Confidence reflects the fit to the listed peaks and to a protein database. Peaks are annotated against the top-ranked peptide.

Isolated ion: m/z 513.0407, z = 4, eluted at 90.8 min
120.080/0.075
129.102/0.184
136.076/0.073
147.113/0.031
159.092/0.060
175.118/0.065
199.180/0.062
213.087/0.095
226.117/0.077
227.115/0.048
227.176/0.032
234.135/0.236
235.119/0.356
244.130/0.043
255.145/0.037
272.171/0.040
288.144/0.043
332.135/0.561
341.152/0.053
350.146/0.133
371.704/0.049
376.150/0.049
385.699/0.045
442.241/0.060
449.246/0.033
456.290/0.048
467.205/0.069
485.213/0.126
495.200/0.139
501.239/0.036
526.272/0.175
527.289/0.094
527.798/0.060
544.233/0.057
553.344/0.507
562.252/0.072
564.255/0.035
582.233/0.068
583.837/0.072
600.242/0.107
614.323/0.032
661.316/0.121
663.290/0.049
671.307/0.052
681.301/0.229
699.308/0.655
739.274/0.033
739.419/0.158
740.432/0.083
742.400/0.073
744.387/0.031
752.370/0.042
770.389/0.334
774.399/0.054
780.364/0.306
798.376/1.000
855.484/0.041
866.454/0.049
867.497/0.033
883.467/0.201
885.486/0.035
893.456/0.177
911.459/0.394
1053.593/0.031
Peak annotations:
* 175.118 = y1
* 272.171 = y2
* 456.290 = y4
* 553.344 = y5
* 739.419 = y6
* 1053.593 = y9
* 527.289 = y9^2
* 583.837 = y10^2
* 526.272 = b5
* 770.389 = b7
* 385.699 = b7^2
* 883.467 = b8
* 442.241 = b8^2
* 255.145 = y2-17
* 227.115 = b2-17
* 752.370 = b7-18
* 866.454 = b8-17
* 742.400 = a7
* 855.484 = a8
* 120.080 = imm F
* 159.092 = imm W
Plausible peptides:
* SRPQGPFLIADKWPALPR	firm
Molecular formula: C96H149N27O23
Calculated mass: 2048.1320 Da
Bonds covered: 9 of 17
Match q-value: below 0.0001
From protein: Matrix metalloproteinase-9 (MMP9, P14780)
Residues: 548-565
Measured neutral mass: 2048.134 Da

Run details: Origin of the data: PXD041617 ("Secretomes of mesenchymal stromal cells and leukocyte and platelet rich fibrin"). The material is from Homo sapiens. Recorded for this sample: material: L-PRF conditioned medium; extract: conditioned medium, 3 kDa ultrafiltration. The digesting enzyme was trypsin. Instrument = LTQ Orbitrap Elite; fragmentation = HCD.